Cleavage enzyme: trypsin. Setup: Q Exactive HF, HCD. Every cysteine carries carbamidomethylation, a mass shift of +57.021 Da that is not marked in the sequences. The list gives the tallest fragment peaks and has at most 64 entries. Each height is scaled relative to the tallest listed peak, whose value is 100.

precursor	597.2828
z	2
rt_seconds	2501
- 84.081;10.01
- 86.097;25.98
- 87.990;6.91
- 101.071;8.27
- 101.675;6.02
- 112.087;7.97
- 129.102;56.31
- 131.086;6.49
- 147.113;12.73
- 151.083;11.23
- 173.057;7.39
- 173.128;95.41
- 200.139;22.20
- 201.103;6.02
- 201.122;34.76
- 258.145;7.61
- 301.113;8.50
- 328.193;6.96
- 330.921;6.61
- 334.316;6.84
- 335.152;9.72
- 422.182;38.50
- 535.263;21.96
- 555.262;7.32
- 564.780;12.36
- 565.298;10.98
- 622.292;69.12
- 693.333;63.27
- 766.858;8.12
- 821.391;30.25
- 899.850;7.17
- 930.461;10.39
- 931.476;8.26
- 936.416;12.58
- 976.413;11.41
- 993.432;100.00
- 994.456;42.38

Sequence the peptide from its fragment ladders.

The 2+ precursor at m/z 597.2828 corresponds to a neutral mass of 1192.551 Da.

The y series is read from the C-terminus and starts from water plus a proton (19.018):
y2 335.152: +316.134 = maybe C(+57.02) + R; order not shown
y3 422.182: +87.030 = S
y4 535.263: +113.081 = L/I
y5 622.292: +87.029 = S
y6 693.333: +71.041 = A
y7 821.391: +128.058 = Q
y8 936.416: +115.025 = D
y9 993.432: +57.016 = G
Mass difference, last y ion to MH+: 200.13 = maybe L/I + S, or T + V; order not shown

b series | from N-terminus | start H+ (1.007):
b2 201.122: +200.115 = maybe L/I + S, or T + V; order not shown
b3 258.145: +57.023 = G

From these steps alone: (200.115 Da)GDQASLS(316.134 Da). I and L are not distinguished.

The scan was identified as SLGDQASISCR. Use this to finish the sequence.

SL weighs 200.116, for the gap of 200.115.
C(cam)R weighs 316.132, for the gap of 316.134.
Calculated mass 1192.551 Da; observed 1192.551 Da.

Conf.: almost certain, 99%
Peak identities: 86.10 = immonium L/I, 101.07 = immonium Q, 112.09 = immonium R-NH3, 173.06 = internal GD, 173.13 = a2, 201.12 = b2, 258.15 = b3, 301.11 = internal GDQ, 335.15 = y2, 422.18 = y3, 535.26 = y4, 622.29 = y5, 693.33 = y6, 821.39 = y7, 936.42 = y8, 976.41 = y9-NH3, 993.43 = y9